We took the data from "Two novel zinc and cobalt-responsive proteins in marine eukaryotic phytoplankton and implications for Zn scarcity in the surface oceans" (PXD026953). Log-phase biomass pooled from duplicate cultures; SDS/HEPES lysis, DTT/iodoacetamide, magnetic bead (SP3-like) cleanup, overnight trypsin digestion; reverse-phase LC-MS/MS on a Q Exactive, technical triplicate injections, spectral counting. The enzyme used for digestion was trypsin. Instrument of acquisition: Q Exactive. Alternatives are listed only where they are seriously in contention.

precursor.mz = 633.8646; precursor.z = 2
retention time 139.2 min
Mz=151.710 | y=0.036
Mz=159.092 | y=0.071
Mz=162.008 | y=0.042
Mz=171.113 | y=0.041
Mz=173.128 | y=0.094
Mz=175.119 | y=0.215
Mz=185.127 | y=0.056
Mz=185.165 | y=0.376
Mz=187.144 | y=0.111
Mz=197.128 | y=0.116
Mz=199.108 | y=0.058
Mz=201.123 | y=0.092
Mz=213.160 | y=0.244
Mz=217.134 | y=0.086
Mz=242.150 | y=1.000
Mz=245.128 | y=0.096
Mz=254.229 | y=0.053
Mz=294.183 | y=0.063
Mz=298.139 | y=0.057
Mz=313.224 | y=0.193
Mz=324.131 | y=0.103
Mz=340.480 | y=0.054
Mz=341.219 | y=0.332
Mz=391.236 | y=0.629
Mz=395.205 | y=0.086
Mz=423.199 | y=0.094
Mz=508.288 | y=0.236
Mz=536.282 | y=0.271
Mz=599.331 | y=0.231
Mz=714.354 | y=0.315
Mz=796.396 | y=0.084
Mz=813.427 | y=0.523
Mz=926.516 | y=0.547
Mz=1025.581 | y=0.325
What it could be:
1. GAIVLVDAHPFK | secure
Mods: none
Chemical formula: C60H95N15O15
Precursor error: +1.1 ppm
Share of listed intensity explained: 76%
Cleavages seen: 7 of 11
Source protein: 40S ribosomal protein S8 (RS8, B8CB96)
Position in protein: 99-110
Ion assignments:
y2 294.183
y3 391.236
y5 599.331
y6 714.354
y7 813.427
y8 926.516
y9 1025.581
b3 242.150
b4 341.219
y7-17 796.396
a4 313.224
int(AI) 185.127
int(IV-28) 185.165
int(IV) 213.160
int(PF-28) 217.134
int(PF) 245.128
int(DAH) 324.131
int(VDAH) 423.199